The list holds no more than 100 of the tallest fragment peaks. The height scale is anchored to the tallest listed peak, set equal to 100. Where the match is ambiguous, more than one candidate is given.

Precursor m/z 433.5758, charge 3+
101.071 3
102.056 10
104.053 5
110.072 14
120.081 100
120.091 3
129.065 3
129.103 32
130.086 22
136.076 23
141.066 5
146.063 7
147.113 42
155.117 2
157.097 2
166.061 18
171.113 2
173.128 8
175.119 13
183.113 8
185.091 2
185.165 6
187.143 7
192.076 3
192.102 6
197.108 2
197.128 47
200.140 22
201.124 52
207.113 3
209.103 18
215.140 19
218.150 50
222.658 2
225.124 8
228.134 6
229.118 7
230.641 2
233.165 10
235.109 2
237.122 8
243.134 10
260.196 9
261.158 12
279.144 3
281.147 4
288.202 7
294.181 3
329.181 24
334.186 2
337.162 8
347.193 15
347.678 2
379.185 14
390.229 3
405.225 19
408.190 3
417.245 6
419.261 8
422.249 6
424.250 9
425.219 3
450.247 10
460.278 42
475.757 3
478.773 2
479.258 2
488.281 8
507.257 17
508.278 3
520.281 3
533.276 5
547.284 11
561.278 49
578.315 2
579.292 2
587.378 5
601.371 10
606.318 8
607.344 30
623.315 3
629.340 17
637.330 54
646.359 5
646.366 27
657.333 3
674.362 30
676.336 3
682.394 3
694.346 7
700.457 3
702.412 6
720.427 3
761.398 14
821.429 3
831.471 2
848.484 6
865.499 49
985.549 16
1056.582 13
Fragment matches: 120.08 [imm F] | 201.12 [y2-NH3] | 218.15 [y2] | 561.28 [b5-H2O] | 460.28 [y4] | 147.11 [y1] | 129.10 [y1-H2O] | 607.34 [y5] | 674.36 [b6-H2O] | 329.18 [y3-H2O] | 130.09 [y1-NH3] | 200.14 [y2-H2O] | 215.14 [a2] | 209.10 [internal AH] | 985.55 [y8] | 347.19 [y3] | 110.07 [imm H] | 1056.58 [y9] | 261.16 [internal IF] | 243.13 [b2] | 102.06 [a1] | 233.17 [internal IF-CO] | 450.25 [internal LAHQ] | 225.12 [b2-H2O] | 337.16 [internal AHQ] | 848.48 [y7] | 702.41 [y6-H2O] | 281.15 [b5-H2O 2+] | 720.43 [y6] | 101.07 [imm Q] | 821.43 [b7-H2O] | 520.28 [y9-NH3 2+] | 579.29 [b5] | 230.64 [y4 2+]
Matches:
1. ELAHQIFLEAK - 99%
Calculated monoisotopic mass: 1297.7030 Da; Precursor error: +1.9 ppm; Intensity explained: 55%; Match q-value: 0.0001; Neutral mass: 1297.706 Da; Order not fixed by the main ion series: E1-L2

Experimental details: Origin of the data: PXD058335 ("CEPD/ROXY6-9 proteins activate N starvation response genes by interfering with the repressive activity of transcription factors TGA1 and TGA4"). Origin (species): Arabidopsis thaliana. Sample conditions: strain: Col-0; material: root; treatment: biotin 150 µM, 1 h; extract: streptavidin pull-down of biotinylated proteins. Peptides were produced with trypsin as the protease. Recorded on Q Exactive HF. Processing: isotope clusters collapsed and converted to charge 1; other peaks left as measured.